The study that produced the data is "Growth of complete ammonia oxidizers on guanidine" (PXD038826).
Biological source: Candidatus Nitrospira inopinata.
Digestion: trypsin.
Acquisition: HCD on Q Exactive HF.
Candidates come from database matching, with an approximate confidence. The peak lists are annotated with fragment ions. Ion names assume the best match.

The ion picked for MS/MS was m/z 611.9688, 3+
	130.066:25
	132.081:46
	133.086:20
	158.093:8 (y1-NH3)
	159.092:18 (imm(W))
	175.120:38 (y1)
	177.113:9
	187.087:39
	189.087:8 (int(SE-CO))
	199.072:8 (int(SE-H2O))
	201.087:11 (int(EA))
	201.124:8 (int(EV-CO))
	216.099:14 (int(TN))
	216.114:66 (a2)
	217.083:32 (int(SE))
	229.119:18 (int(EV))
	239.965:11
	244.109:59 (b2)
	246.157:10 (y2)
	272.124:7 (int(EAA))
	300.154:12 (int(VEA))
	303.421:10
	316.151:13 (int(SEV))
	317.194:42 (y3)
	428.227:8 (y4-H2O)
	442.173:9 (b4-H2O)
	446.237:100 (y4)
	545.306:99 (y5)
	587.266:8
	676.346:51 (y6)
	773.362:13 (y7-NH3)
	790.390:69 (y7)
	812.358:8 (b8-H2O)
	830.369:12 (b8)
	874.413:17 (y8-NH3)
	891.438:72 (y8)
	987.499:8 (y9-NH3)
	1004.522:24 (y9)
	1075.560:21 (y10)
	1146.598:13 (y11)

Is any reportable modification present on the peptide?
None.

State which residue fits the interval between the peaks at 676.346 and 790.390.
A gap of 114.044 fits asparagine (N), residue mass 114.043.

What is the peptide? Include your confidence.
- GWSEVEAALTNMVEAAR (prob. 0.99)

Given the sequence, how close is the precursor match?
The expected m/z is 611.9648, making the error +6.5 ppm.